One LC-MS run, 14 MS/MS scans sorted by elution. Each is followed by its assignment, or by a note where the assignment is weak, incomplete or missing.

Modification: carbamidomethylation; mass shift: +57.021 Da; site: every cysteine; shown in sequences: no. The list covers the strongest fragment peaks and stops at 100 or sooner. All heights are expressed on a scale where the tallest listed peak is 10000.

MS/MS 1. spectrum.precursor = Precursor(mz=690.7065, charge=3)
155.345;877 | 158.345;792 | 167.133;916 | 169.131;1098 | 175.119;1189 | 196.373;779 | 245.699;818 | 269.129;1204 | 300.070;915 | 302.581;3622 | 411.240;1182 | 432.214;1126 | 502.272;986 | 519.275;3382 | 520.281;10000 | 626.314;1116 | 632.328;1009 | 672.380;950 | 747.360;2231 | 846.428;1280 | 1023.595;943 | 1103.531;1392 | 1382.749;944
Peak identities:
* 175.119 = y1+
* 432.214 = y3+
* 632.328 = y5+
* 747.360 = y6+
* 846.428 = y7+
* 1023.595 = b11+
* 1103.531 = y10+
Leading candidate: RPAIVTIGSAGEAVDTVEQR as its M+1 isotope [90%]
PTMs: none
Molecular formula: C87H149N27O31
Explained intensity: 24%
Species: Aspergillus brasiliensis

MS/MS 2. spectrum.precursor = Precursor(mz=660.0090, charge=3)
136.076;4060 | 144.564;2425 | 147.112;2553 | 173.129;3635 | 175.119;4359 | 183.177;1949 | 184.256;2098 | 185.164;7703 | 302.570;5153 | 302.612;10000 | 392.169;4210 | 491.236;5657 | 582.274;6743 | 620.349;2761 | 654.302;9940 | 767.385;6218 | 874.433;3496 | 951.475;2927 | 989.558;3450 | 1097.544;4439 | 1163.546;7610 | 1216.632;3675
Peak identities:
* 136.076 = immonium Y
* 175.119 = y1+
* 392.169 = y3+
* 491.236 = y4+
* 654.302 = y5+
* 767.385 = y6+
* 1097.544 = b11+
* 1216.632 = y11+
Leading candidate: SDSITEKPAPAILYVGCR as its M+1 isotope [90%]
PTMs: only the fixed ones
Molecular formula: C86H141N23O28S
Explained intensity: 41%
Species: Aspergillus brasiliensis

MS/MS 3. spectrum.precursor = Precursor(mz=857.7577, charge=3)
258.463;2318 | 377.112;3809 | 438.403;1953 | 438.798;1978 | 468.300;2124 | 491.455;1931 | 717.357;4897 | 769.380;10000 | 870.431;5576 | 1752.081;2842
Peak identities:
* 377.112 = b3+
* 717.357 = b6+
* 769.380 = y8+
* 870.431 = y9+
Leading candidate: TCDIKVPTQDINWQTPQGGEGPK as its M+2 isotope [55%]

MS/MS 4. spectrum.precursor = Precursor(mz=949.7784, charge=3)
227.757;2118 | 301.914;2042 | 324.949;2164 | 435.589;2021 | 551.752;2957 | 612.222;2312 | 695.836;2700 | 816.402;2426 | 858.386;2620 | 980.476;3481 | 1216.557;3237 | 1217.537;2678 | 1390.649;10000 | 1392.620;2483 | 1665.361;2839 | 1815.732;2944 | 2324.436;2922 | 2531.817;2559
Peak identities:
* 695.836 = y14++
* 858.386 = b9+
* 980.476 = y9+
* 1216.557 = b13+
* 1390.649 = y14+
Leading candidate: M[+15.9949]PTVANGGNPFGGPAAPGNAAGQVDESAFK as its M+2 isotope [55%]

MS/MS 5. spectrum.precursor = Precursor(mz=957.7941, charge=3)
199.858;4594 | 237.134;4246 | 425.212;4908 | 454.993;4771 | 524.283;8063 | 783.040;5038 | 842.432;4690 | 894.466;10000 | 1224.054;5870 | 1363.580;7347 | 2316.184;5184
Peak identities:
* 237.134 = int VH
* 425.212 = b4+
* 524.283 = b5+
* 894.466 = b9+
* 1363.580 = y11+
Leading candidate: STVHVEGIAPATTDKEVQDFFSFCGK as its M+1 isotope [60%]

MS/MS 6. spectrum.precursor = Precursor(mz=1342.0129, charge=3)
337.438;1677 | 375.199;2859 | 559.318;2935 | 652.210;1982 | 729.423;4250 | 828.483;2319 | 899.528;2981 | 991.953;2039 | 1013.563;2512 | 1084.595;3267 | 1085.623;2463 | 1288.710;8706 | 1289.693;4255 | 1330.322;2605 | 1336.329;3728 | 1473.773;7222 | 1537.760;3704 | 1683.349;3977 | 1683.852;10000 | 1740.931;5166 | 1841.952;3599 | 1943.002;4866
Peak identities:
* 375.199 = y3+
* 559.318 = y5+
* 729.423 = y7+
* 828.483 = y8+
* 899.528 = y9+
* 1013.563 = y10+
* 1084.595 = y11+
* 1288.710 = y13+
* 1473.773 = y15+
* 1537.760 = y31++
* 1683.349 = y34++
* 1683.852 = y34++ M+1
* 1740.931 = y18+
* 1841.952 = y19+
* 1943.002 = y20+
Leading candidate: QLDSITPGHPEAHDTPGVEVTTGPLGQGFANAVGLAIAER as its M+1 isotope [85%]
PTMs: none
Molecular formula: C175H276N50O59
Explained intensity: 78%
Species: Aspergillus brasiliensis

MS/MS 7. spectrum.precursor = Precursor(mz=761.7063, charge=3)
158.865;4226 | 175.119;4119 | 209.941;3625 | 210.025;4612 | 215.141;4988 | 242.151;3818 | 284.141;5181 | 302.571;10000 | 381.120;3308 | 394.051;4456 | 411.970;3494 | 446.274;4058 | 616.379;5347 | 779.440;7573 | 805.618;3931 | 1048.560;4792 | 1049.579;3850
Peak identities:
* 175.119 = y1+
* 242.151 = int GLA
* 381.120 = b3+
* 446.274 = y4+
* 616.379 = y6+
* 779.440 = y7+
* 1048.560 = y10+
Leading candidate: YGCLQPWVDDPTAYGLASLR as its M+1 isotope [90%]
PTMs: only the fixed ones
Molecular formula: C103H152N26O31S
Explained intensity: 41%
Species: Aspergillus brasiliensis

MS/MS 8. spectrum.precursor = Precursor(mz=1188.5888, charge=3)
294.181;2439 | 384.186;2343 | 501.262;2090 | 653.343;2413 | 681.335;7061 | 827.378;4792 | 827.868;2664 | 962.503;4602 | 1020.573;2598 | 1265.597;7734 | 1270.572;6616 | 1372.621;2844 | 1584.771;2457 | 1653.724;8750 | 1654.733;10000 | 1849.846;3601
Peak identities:
* 294.181 = int PVP
* 384.186 = int PGQT
* 653.343 = a6+
* 681.335 = b6+
* 827.378 = y13++
* 962.503 = b9+
* 1270.572 = y9+
* 1653.724 = y13+
* 1654.733 = y13+ M+1
* 1849.846 = y15+
Leading candidate: MEHLGIPLAPLTFYQPVPGQTPEQYEQYWK as its M+3 isotope [40%] / MEHLGIPLAPLTFYQ[+0.9840]PVPGQTPEQYEQYWK as its M+2 isotope [15%]

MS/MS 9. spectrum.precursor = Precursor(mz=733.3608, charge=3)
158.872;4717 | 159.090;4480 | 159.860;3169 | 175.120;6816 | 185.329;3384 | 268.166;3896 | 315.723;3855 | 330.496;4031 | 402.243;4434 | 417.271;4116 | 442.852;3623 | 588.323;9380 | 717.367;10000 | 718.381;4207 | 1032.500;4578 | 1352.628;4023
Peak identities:
* 159.090 = immonium W
* 175.120 = y1+
* 402.243 = y3+
* 588.323 = y4+
* 717.367 = y5+
* 1032.500 = y8+
Leading candidate: TSPALGFTAGFDSDLEWNLR as its M+1 isotope [90%]
PTMs: none
Molecular formula: C99H145N25O32
Explained intensity: 50%
Species: Aspergillus brasiliensis

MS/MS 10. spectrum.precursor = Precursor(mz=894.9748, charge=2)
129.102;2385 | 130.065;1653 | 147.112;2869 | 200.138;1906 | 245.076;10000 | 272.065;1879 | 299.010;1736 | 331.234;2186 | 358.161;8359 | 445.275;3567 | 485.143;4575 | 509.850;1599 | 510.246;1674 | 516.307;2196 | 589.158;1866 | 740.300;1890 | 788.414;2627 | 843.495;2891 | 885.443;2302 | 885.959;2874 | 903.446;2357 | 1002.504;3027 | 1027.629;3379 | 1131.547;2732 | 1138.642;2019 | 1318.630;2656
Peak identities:
* 129.102 = y1-H2O+
* 147.112 = y1+
* 272.065 = b2-NH3+
* 331.234 = y3+
* 445.275 = y4+
* 516.307 = y5+
* 843.495 = y8+
* 885.959 = precursor-NH3++
* 1027.629 = y10+
* 1138.642 = y11-NH3+
Leading candidate: QCSSGLQAIVDIANALK as its M+1 isotope [90%]
PTMs: only the fixed ones
Molecular formula: C75H130N22O26S
Explained intensity: 34%
Species: Aspergillus brasiliensis

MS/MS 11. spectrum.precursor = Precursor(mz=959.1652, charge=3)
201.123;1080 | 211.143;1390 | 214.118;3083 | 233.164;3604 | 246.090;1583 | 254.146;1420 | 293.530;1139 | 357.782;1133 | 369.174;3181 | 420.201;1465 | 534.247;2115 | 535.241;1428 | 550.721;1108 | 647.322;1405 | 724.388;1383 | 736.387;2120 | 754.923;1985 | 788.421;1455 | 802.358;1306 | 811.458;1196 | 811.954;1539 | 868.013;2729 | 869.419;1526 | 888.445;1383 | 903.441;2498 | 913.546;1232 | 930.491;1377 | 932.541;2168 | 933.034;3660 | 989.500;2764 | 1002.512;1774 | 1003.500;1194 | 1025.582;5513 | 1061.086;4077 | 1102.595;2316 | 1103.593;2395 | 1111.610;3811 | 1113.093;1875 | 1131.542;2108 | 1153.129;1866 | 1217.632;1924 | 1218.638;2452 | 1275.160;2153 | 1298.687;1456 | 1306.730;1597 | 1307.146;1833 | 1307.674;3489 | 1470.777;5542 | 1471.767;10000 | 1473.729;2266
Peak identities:
* 233.164 = a2+
* 754.923 = y13++
* 811.458 = y14++
* 811.954 = y14++ M+1
* 868.013 = y15++
* 913.546 = y8+
* 932.541 = y16++
* 933.034 = y16++ M+1
* 1025.582 = y17++
* 1061.086 = y18++
* 1102.595 = y19-H2O++
* 1111.610 = y19++
* 1275.160 = y22-CH4SO++
* 1307.146 = y22++
Leading candidate: IFDEM[+15.9949]TAWELLNLRPDTVLSIPQR as its M+2 isotope [90%]
PTMs: oxidation on M5
Molecular formula: C129H205N33O39S
Explained intensity: 33%
Species: Aspergillus brasiliensis

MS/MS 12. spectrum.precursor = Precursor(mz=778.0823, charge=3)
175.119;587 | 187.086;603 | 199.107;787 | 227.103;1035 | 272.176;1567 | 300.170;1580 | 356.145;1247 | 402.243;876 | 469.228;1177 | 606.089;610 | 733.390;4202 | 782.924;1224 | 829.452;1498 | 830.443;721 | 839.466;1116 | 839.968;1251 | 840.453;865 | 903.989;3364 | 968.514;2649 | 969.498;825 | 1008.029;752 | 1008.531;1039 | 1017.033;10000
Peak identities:
* 175.119 = y1+
* 199.107 = int PE-CO
* 227.103 = int PE
* 272.176 = a2+
* 300.170 = b2+
* 356.145 = int PEE
* 402.243 = y3+
* 469.228 = int PEEL
* 733.390 = y12++
* 782.924 = y13++
* 839.466 = y14++
* 839.968 = y14++ M+1
* 903.989 = y15++
* 968.514 = y16++
* 1008.029 = y17-H2O++
* 1008.531 = y17-NH3++
* 1017.033 = y17++
Leading candidate: LWPEELVPIQYIGQLELNR, carrying a sodium ion in place of a proton (+21.982 Da) at an undetermined site [40%]

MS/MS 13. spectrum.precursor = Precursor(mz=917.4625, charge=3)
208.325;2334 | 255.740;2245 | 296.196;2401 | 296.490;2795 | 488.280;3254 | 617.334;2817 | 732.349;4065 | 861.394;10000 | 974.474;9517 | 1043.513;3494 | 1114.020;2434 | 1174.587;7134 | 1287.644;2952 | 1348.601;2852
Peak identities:
* 488.280 = y4+
* 732.349 = y6+
* 861.394 = y7+
* 974.474 = y8+
* 1174.587 = y10+
* 1348.601 = b12+
Leading candidate: ITGMLLEMDNTELLSLLEDEEALR as its M+2 isotope [90%]
PTMs: none
Molecular formula: C117H198N28O43S2
Explained intensity: 63%
Species: Aspergillus brasiliensis

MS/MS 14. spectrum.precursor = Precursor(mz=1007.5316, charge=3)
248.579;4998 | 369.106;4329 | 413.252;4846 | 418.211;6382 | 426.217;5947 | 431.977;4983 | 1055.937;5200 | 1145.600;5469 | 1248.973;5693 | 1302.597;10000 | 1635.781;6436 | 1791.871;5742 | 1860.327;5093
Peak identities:
* 426.217 = y4+
* 1302.597 = y12+
* 1635.781 = y15+
* 1791.871 = y17+
Leading candidate: AGM[+15.9949]GLATLLLTGLGVYAVSNSLFNVDGGHR as its M+1 isotope [60%]

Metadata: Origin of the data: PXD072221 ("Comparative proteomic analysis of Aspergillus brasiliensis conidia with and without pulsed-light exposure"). The material is from Aspergillus brasiliensis CBS 101740. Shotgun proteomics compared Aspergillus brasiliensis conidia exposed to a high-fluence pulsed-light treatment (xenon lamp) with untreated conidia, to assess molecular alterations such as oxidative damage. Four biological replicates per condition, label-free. Sample conditions: strain: CBS 101740; material: conidia; treatment: untreated control; dose: 0 J/cm2. Protease for the digest: trypsin. Mass spectrometer: Q Exactive HF.